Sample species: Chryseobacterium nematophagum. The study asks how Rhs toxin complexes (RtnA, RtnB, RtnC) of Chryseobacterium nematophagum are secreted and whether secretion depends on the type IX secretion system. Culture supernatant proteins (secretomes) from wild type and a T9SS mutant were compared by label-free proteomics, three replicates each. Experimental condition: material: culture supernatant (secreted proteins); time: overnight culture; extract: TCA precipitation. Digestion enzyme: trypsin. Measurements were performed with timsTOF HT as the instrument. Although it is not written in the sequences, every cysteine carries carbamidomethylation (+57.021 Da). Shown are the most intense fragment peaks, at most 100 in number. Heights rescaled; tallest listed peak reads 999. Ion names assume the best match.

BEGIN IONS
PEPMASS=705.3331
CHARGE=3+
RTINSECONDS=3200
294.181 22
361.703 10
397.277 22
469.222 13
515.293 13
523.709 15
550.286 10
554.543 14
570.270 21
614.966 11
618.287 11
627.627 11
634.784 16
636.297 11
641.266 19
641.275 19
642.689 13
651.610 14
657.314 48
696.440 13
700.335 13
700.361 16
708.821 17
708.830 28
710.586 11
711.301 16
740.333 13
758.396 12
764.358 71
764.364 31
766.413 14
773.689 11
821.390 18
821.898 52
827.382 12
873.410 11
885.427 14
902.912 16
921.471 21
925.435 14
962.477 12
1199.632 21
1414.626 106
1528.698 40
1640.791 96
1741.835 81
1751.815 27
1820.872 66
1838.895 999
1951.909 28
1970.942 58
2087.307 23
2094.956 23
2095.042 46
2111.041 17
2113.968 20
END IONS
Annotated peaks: 469.222 y3 +YMR | 641.275 y5 +GD | 740.333 y6 +V | 1414.626 y12 | 764.358 y13++ +L | 1640.791 y14 +I | 1741.835 y15 +T | 1838.895 y16 +P | 657.314 y17+++ +M | 700.361 b7 | 1820.872 y16-H2O | 1951.909 y17-H2O
Putative peptide: SGMPTILFEGGHFVGDYMR [probable]
Modified residues: none
Formula: C95H140N24O27S2
Calculated mass: 2112.9761 Da
Mass error: +0.6 ppm
Explained intensity: 65%
Source protein: Peptidase M14 (D1632_11785, A0A3M7L9T9)
Organism: Chryseobacterium nematophagum
Neutral mass: 2112.977 Da